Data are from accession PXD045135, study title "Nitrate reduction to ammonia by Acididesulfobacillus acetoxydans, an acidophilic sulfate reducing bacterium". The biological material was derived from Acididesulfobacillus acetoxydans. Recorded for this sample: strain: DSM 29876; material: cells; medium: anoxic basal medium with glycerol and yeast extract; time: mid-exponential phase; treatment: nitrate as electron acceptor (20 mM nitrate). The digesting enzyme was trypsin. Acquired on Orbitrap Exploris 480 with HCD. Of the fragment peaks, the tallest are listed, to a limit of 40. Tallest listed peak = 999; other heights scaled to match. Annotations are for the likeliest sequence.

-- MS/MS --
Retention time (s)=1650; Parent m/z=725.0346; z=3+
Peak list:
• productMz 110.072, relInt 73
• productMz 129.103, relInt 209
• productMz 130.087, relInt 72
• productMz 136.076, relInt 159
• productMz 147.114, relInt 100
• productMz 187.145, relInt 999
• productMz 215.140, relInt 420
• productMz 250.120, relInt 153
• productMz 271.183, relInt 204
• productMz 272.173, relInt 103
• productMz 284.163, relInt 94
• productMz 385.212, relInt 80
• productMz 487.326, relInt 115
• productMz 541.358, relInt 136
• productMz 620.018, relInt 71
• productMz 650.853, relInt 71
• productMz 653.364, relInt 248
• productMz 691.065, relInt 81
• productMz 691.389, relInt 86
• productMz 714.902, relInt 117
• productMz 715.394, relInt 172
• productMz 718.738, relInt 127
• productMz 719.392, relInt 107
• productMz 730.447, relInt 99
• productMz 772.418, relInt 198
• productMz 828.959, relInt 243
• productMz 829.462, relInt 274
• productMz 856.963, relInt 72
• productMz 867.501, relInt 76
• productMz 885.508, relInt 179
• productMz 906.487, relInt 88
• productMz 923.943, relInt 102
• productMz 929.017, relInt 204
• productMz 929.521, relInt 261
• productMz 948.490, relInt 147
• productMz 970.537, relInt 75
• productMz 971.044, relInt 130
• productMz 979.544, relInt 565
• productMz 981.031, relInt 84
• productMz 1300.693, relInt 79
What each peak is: 541.358 y4 | 271.183 y4(2+) | 948.490 y15(2+) | 250.120 a2 | 136.076 imm Y
Peptide call: NYFDYSKEELLDDPRIR
Reliability: 60%
Other possibilities: none
Probably mixed in: TLTSLIDKFNATHKDIQVK [z=3] - 147.114 y1 | 215.140 b2 | 487.326 y4 | 730.447 y6 | 867.501 y7 | 1300.693 y11